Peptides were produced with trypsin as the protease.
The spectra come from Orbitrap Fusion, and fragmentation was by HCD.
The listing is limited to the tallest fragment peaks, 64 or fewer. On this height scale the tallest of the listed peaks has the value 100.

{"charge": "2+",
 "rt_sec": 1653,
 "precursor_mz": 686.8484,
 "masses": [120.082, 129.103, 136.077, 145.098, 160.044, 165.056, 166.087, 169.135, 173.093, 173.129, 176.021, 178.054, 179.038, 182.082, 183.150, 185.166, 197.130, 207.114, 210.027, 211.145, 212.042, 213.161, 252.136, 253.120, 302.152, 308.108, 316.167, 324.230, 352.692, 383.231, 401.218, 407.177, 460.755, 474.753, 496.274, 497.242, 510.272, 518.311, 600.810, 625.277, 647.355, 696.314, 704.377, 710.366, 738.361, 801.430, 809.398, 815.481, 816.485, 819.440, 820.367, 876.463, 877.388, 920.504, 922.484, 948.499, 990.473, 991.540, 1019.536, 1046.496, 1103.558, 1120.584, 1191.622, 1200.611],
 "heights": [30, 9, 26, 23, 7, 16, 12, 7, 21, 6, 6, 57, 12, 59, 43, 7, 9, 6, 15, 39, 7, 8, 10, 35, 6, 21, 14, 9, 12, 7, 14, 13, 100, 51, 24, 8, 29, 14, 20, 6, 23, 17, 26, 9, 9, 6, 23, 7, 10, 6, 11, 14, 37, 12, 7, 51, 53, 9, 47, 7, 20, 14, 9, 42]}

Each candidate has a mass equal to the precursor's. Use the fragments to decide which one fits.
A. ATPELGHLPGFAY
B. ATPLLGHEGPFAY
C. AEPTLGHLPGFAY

The answer is B, ATPLLGHEGPFAY. b and y ions matched in the spectrum: 9 for A, 15 for B and 5 for C.

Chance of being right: 0.99
Explained peaks:
- y1, 182.08
- y2, 253.12
- y4, 497.24
- y7, 820.37
- y8, 877.39
- y9, 990.47
- y10, 1103.56
- y11, 1200.61
- y11²⁺, 600.81
- b2, 173.09
- b4, 383.23
- b8, 819.44
- b9, 876.46
- b11, 1120.58
- b12, 1191.62
- b3-H2O, 252.14
- b8-H2O, 801.43
- b8-H2O²⁺, 401.22
- a2, 145.10
- internal GPF, 302.15
- internal PFA, 316.17
- internal PLL, 324.23
- internal PLLGH, 518.31
- internal PLLGHE, 647.36
- imm(F), 120.08
- imm(Y), 136.08